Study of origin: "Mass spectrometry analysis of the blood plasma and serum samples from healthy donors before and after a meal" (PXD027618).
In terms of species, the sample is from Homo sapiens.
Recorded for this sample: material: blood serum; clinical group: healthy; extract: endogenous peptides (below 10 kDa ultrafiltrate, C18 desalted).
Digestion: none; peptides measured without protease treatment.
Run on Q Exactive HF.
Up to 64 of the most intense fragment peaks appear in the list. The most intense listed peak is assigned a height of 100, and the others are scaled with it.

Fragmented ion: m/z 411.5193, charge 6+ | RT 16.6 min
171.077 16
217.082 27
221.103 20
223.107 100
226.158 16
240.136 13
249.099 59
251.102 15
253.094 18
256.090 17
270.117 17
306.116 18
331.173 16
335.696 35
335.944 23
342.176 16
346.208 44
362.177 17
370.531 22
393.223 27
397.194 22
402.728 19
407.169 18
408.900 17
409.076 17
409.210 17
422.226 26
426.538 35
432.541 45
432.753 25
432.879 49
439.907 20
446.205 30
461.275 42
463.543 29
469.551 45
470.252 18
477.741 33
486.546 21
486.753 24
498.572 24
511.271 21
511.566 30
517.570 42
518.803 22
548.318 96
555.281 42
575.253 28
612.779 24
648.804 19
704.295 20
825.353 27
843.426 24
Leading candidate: SYKMADEAGSEADHEGTHSTKRG
Probability correct: 0.90
Calculated monoisotopic mass: 2463.0721 Da; Error: +0.0 ppm; Bond coverage: 9 of 22; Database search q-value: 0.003; Source protein: Fibrinogen alpha chain (FGA, P02671); Position in protein: 600-622; Organism: Homo sapiens; Neutral mass: 2463.072 Da; Stretches of unproven order: S1-Y2, K3-E7, A8-E11, G16-H18, T20-G23
Peaks accounted for: 223.107 is a2 | 251.102 is b2 | 362.177 is b3-NH3 | 422.226 is y8 2+ | 432.541 is y12 3+ | 432.879 is y12 3+ 13C | 446.205 is int KMAD | 461.275 is y4 | 477.741 is y9-H2O 2+ | 486.753 is y9 2+ | 548.318 is y5 | 555.281 is y10 2+ | 612.779 is y11 2+ | 825.353 is b7